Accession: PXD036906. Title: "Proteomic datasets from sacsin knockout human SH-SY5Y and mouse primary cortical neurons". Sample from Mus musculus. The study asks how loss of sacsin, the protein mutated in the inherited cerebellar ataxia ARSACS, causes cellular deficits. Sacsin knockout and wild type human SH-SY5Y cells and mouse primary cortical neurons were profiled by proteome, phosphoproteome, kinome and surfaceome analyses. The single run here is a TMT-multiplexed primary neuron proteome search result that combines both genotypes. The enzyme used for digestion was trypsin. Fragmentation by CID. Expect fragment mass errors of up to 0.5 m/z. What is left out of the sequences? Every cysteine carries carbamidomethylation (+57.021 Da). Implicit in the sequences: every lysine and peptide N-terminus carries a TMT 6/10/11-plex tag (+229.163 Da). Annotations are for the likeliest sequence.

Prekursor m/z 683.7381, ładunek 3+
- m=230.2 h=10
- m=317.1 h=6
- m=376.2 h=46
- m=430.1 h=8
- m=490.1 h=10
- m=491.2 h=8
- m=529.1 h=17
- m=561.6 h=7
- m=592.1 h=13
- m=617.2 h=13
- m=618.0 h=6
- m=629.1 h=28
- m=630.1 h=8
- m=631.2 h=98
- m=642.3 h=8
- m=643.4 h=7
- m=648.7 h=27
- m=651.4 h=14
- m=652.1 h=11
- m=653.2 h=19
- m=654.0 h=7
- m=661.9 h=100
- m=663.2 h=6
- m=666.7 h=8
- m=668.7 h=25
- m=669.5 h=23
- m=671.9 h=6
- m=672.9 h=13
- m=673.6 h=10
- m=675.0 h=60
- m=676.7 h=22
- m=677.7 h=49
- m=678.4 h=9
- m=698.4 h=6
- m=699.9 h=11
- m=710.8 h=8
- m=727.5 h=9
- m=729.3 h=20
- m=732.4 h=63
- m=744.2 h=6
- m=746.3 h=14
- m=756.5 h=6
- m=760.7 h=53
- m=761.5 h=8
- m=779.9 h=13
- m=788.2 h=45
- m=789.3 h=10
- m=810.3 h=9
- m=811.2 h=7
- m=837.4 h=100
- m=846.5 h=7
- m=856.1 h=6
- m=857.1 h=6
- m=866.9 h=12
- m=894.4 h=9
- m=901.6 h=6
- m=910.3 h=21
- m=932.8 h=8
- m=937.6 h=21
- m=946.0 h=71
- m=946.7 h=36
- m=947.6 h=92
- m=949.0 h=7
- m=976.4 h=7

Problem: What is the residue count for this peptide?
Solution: 12 residues long.

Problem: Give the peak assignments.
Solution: b1 317.1, y1 376.2, b2 430.1, b3 529.1, y3 592.1, b7(2+) 631.2, y7(2+) 653.2, parent-H2O(3+) 677.7, b9(2+) 729.3, b5 744.2, y9(2+) 760.7, b10(2+) 779.9, y5 788.2, y5 isotope 789.3, y10(2+) 810.3, b11(2+) 837.4, y11(2+) 866.9

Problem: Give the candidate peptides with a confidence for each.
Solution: SLVTNCKPVTDK (near certain)